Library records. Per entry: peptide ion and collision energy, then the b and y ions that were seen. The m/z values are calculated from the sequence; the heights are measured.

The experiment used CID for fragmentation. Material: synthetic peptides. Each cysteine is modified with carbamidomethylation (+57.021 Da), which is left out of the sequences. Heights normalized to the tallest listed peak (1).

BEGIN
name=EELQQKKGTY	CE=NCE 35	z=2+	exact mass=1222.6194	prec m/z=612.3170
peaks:
182.081	0.04 "y1+"
259.092	0.11 "b2+"
283.129	0.07 "y2+"
340.150	0.02 "y3+"
362.703	0.01 "y6++"
372.177	0.04 "b3+"
426.732	0.05 "y7++"
442.745	0.01 "b7++"
468.245	0.19 "y4+"
471.256	0.02 "b8++"
483.274	1.00 "y8++"
500.235	0.03 "b4+"
521.780	0.32 "b9++"
547.796	0.31 "y9++"
596.340	0.27 "y5+"
628.294	0.02 "b5+"
724.399	0.22 "y6+"
756.389	0.02 "b6+"
852.457	0.12 "y7+"
884.484	0.10 "b7+"
941.505	0.04 "b8+"
965.541	0.07 "y8+"
1042.553	0.01 "b9+"
END

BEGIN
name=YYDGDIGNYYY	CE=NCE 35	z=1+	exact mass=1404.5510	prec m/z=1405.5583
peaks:
442.161	0.03 "b3+"
499.182	0.02 "b4+"
508.208	0.01 "y3+"
614.209	0.08 "b5+"
622.251	0.02 "y4+"
679.272	0.02 "y5+"
727.293	0.15 "b6+"
784.315	0.07 "b7+"
792.356	0.14 "y6+"
898.358	0.24 "b8+"
907.383	0.02 "y7+"
964.405	0.05 "y8+"
1061.421	0.82 "b9+"
1079.432	0.07 "y9+"
1224.484	1.00 "b10+"
1242.495	0.02 "y10+"
END

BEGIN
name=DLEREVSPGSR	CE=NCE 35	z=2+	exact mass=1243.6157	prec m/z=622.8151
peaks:
175.119	0.01 "y1+"
229.118	0.01 "b2+"
252.132	0.01 "y5++"
262.151	0.01 "y2+"
301.666	0.01 "y6++"
319.172	0.01 "y3+"
322.156	0.01 "b5++"
358.161	0.01 "b3+"
366.188	0.01 "y7++"
415.206	0.01 "b7++"
416.225	0.09 "y4+"
444.238	0.21 "y8++"
463.733	0.01 "b8++"
492.243	0.01 "b9++"
503.257	0.10 "y5+"
508.760	0.03 "y9++"
514.262	0.03 "b4+"
535.759	0.01 "b10++"
565.302	1.00 "y10++"
602.326	0.11 "y6+"
643.305	0.04 "b5+"
731.368	0.10 "y7+"
742.373	0.04 "b6+"
829.405	0.09 "b7+"
887.469	0.01 "y8+"
926.458	0.01 "b8+"
983.479	0.02 "b9+"
1016.512	0.01 "y9+"
1070.511	0.03 "b10+"
END

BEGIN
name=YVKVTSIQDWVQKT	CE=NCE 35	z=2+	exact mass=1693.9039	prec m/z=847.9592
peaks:
248.160	0.03 "y2+"
263.139	0.02 "b2+"
376.219	0.07 "y3+"
391.234	0.07 "b3+"
396.237	0.01 "b7++"
460.266	0.01 "b8++"
475.287	0.09 "y4+"
490.302	0.40 "b4+"
509.272	0.01 "y8++"
591.350	0.16 "b5+"
603.312	0.01 "y10++"
610.819	0.01 "b10++"
652.846	0.01 "y11++"
660.353	0.06 "b11++"
661.367	0.52 "y5+"
678.382	0.08 "b6+"
716.893	0.94 "y12++"
724.383	0.05 "b12++"
766.428	0.04 "y13++"
776.394	0.19 "y6+"
788.430	0.19 "b13++"
791.466	0.27 "b7+"
904.452	0.29 "y7+"
919.525	0.16 "b8+"
1017.536	0.20 "y8+"
1034.552	0.54 "b9+"
1104.568	0.44 "y9+"
1205.616	1.00 "y10+"
1220.631	0.19 "b10+"
1304.684	0.49 "y11+"
1319.699	0.40 "b11+"
1432.779	0.09 "y12+"
1447.758	0.34 "b12+"
1531.848	0.01 "y13+"
1575.853	0.01 "b13+"
END

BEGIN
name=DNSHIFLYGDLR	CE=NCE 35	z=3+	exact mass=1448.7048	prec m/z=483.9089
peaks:
175.119	0.01 "y1+"
202.119	0.01 "y3++"
230.077	0.04 "b2+"
230.629	0.04 "y4++"
288.203	0.17 "y2+"
312.161	0.72 "y5++"
317.109	0.01 "b3+"
357.664	0.06 "b6++"
368.703	0.14 "y6++"
403.230	0.13 "y3+"
414.206	0.54 "b7++"
442.237	0.04 "y7++"
454.168	0.01 "b4+"
460.251	1.00 "y4+"
495.738	0.51 "b8++"
498.779	0.01 "y8++"
524.248	0.08 "b9++"
567.252	0.04 "b5+"
567.309	0.04 "y9++"
581.762	0.12 "b10++"
610.825	0.14 "y10++"
623.315	0.71 "y5+"
638.304	0.01 "b11++"
667.846	0.02 "y11++"
714.321	0.16 "b6+"
736.399	0.09 "y6+"
827.405	0.46 "b7+"
883.467	0.01 "y7+"
990.468	0.01 "b8+"
996.551	0.01 "y8+"
1162.516	0.01 "b10+"
END

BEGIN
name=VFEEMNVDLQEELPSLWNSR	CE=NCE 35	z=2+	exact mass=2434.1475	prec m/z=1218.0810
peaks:
376.187	0.02 "b3+"
376.194	0.02 "y3+"
505.229	0.01 "b4+"
562.273	0.11 "y4+"
615.809	0.01 "y10++"
636.270	0.01 "b5+"
675.357	0.03 "y5+"
736.381	0.01 "y12++"
750.313	0.01 "b6+"
762.389	0.04 "y6+"
843.428	0.01 "y14++"
849.381	0.05 "b7+"
859.442	1.00 "y7+"
964.408	0.03 "b8+"
972.526	0.22 "y8+"
1030.491	0.01 "y17++"
1077.492	0.07 "b9+"
1095.013	0.01 "y18++"
1101.569	0.09 "y9+"
1205.551	0.07 "b10+"
1230.611	0.11 "y10+"
1334.593	0.05 "b11+"
1358.670	0.10 "y11+"
1463.636	0.11 "b12+"
1471.754	0.05 "y12+"
1576.720	0.40 "b13+"
1586.781	0.15 "y13+"
1673.773	0.01 "b14+"
1685.849	0.03 "y14+"
1760.805	0.01 "b15+"
1799.892	0.02 "y15+"
1873.889	0.07 "b16+"
1930.933	0.01 "y16+"
END

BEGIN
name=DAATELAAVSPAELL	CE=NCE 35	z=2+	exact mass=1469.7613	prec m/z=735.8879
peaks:
245.186	0.01 "y2+"
258.108	0.01 "b3+"
359.156	0.01 "b4+"
374.229	0.01 "y3+"
445.266	0.01 "y4+"
488.199	0.01 "b5+"
542.318	0.07 "y5+"
601.283	0.03 "b6+"
629.350	1.00 "y6+"
672.320	0.12 "b7+"
728.419	0.01 "y7+"
743.357	0.04 "b8+"
799.456	0.14 "y8+"
842.425	0.98 "b9+"
870.493	0.03 "y9+"
929.457	0.06 "b10+"
983.577	0.01 "y10+"
1026.510	0.01 "b11+"
1097.547	0.01 "b12+"
1112.620	0.01 "y11+"
1213.667	0.01 "y12+"
1226.590	0.05 "b13+"
1284.705	0.01 "y13+"
1339.674	0.01 "b14+"
1355.742	0.01 "y14+"
END

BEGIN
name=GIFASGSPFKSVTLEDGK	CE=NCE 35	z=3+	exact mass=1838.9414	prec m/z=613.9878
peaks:
204.134	0.01 "y2+"
224.606	0.01 "y4++"
281.148	0.01 "y5++"
318.181	0.06 "b3+"
319.161	0.03 "y3+"
331.671	0.04 "y6++"
381.206	0.01 "y7++"
389.218	0.06 "b4+"
424.722	0.01 "y8++"
448.204	0.10 "y4+"
476.250	0.07 "b5+"
496.764	0.05 "b10++"
533.272	0.02 "b6+"
540.280	0.06 "b11++"
561.288	0.14 "y5+"
562.303	0.05 "y10++"
589.814	0.24 "b12++"
620.304	0.01 "b7+"
640.338	0.13 "b13++"
654.346	0.04 "y12++"
662.336	1.00 "y6+"
682.856	0.25 "y13++"
696.880	0.04 "b14++"
717.357	0.05 "b8+"
726.372	0.31 "y14++"
761.891	0.22 "y15++"
818.914	0.02 "b16++"
835.425	0.71 "y16++"
847.425	0.02 "b17++"
848.436	0.06 "y8+"
864.425	0.02 "b9+"
891.967	0.01 "y17++"
976.531	0.01 "y9+"
992.520	0.01 "b10+"
1079.552	0.08 "b11+"
1178.620	0.02 "b12+"
1279.668	0.01 "b13+"
1307.684	0.01 "y12+"
END